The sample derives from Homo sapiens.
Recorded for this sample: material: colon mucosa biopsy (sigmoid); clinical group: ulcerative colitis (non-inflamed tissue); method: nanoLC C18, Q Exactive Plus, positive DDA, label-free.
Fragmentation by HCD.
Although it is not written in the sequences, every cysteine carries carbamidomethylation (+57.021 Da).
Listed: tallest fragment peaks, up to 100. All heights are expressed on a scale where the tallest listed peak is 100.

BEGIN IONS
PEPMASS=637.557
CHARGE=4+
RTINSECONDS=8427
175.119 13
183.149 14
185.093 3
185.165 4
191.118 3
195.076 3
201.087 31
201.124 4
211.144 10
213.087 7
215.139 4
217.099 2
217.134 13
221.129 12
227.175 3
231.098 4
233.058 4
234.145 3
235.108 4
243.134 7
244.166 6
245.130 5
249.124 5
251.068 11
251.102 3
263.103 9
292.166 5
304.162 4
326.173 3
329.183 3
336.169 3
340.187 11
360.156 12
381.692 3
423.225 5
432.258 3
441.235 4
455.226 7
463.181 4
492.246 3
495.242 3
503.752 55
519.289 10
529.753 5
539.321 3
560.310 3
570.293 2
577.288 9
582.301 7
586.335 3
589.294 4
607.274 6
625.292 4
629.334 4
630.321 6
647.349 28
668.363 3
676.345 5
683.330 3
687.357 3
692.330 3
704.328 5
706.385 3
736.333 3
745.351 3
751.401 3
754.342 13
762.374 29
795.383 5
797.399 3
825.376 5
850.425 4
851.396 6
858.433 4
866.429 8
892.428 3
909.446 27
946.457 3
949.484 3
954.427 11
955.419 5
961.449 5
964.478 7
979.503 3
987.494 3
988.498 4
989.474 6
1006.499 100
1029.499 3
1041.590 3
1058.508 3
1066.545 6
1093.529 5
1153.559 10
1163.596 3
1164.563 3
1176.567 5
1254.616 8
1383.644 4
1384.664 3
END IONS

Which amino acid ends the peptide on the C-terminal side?
Arginine (R)

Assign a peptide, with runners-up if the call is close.
1. AEFDYKAEPLETFPFDQSKER (0.99)

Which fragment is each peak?
y1: 175.119
int(PL-CO): 183.149
b2: 201.087
int(PL): 211.144
int(ET-H2O): 213.087
int(LE-CO): 215.139
int(FP-CO): 217.134
int(TF-CO): 221.129
int(ET): 231.098
int(FD-CO): 235.108
int(LE): 243.134
int(FP): 245.130
int(TF): 249.124
int(FD): 263.103
int(YK): 292.166
y2: 304.162
int(KAE): 329.183
y8 3+: 336.169
int(EPL): 340.187
int(PFD): 360.156
y6 2+: 381.692
y3: 432.258
int(PLET): 441.235
y7 2+: 455.226
b4: 463.181
int(YKAE): 492.246
y8-NH3 2+: 495.242
y8 2+: 503.752
y4: 519.289
y9 2+: 577.288
y5-H2O: 629.334
y5-NH3: 630.321
y5: 647.349
y11-H2O 2+: 683.330
y11 2+: 692.330
b6-H2O: 736.333
y6-NH3: 745.351
b6: 754.342
y6: 762.374
y13 2+: 797.399
b7: 825.376
y7-NH3: 892.428
y7: 909.446
b8: 954.427
y8-H2O: 988.498
y8-NH3: 989.474
y8: 1006.499
y9: 1153.559
b10: 1164.563
y10: 1254.616
y11: 1383.644

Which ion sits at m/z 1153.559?
The ion at m/z 1153.559 is y9, corresponding to the last 9 residues (FPFDQSKER), charge 1+.